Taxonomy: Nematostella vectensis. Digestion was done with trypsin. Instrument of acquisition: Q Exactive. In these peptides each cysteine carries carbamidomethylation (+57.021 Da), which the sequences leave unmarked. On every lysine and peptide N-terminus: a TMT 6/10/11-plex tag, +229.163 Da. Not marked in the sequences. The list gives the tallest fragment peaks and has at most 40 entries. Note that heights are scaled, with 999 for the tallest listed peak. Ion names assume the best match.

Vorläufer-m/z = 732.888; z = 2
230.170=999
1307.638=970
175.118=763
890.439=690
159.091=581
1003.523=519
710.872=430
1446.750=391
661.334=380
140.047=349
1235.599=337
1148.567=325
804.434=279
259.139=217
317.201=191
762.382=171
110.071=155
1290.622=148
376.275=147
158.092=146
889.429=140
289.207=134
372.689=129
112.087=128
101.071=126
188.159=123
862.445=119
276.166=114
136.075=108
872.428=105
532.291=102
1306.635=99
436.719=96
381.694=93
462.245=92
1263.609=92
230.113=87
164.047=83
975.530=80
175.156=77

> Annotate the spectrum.
- y1, 175.118
- y2, 276.166
- y3, 462.245
- y6, 804.434
- y10, 1148.567
- b1, 317.201
- b4, 532.291
- b5, 661.334
- b6, 762.382
- b7, 890.439
- b8, 1003.523
- y1-NH3, 158.092
- y2-NH3, 259.139
- b7-H2O, 872.428
- a1, 289.207
- a7, 862.445
- a8, 975.530
- int TQ, 230.113
- Imm-Q, 101.071
- Imm-R-NH3, 112.087
- Imm-W, 159.091
- cleaved tag, 230.170

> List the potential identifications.
SGGTETQLWTR
How sure: 99%

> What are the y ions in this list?
y1, y2, y3, y6 and y10.